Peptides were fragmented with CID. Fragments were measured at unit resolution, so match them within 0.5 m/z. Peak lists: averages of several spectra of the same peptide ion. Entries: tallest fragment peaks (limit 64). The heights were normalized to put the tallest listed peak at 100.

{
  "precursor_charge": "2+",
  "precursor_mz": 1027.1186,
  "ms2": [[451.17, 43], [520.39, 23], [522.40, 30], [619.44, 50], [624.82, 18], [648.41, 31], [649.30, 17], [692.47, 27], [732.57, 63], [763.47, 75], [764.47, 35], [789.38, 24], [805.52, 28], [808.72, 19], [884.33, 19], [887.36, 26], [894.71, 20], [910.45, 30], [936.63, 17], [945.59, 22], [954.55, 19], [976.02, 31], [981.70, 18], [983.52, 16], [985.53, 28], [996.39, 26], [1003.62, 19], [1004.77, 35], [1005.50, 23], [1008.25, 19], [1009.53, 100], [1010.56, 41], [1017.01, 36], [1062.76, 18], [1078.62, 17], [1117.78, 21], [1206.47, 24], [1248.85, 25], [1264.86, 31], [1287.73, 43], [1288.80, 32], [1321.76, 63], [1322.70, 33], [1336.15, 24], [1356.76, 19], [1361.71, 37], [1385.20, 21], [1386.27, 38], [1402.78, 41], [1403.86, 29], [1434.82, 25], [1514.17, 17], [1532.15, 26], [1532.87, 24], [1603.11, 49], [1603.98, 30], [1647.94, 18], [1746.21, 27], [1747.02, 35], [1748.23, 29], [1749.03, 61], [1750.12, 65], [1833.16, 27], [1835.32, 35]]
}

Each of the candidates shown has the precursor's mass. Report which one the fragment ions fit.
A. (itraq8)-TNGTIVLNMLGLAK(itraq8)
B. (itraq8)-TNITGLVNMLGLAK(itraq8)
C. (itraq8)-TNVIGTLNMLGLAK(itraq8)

Choose C, (itraq8)-TNVIGTLNMLGLAK(itraq8). The counts of b and y ions that match are 13 for A, 13 for B and 19 for C.

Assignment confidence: very high
Peak labels:
b4: 732.57
y10: 1321.76
b3: 619.44
b13: 1603.11
y1: 451.17
b10: 1361.71
y10 M+1: 1322.70
y9: 1264.86
y2: 522.40
b13 M+1: 1603.98
y5: 805.52
b7-H2O: 985.53
y4: 692.47
b12: 1532.15
b9: 1248.85
y11: 1434.82
b5: 789.38
b2: 520.39
b8: 1117.78
b7: 1003.62
y13: 1647.94
y6: 936.63